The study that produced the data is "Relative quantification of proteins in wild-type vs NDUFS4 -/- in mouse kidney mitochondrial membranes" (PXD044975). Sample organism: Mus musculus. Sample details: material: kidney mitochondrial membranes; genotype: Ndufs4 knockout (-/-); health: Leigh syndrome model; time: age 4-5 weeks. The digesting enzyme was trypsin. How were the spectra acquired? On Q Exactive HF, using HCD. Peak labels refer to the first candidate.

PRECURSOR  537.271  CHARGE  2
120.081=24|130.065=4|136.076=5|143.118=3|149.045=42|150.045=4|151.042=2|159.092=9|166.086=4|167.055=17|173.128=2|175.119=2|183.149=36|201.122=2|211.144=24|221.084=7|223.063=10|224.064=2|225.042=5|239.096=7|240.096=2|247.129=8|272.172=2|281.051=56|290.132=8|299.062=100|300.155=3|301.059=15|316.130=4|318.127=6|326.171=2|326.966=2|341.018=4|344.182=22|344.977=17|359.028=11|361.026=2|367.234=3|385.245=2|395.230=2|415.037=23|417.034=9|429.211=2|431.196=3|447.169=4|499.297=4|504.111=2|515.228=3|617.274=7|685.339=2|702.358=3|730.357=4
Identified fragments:
mz,ion
159.092,imm W
247.129,y2+
290.132,a2+
318.127,b2+
326.171,y3-H2O+
344.182,y3+
447.169,b3+
617.274,b5+
730.357,b6+
ID: MWELGIPLD
Confidence: more likely than not
Measured neutral mass: 1072.527 Da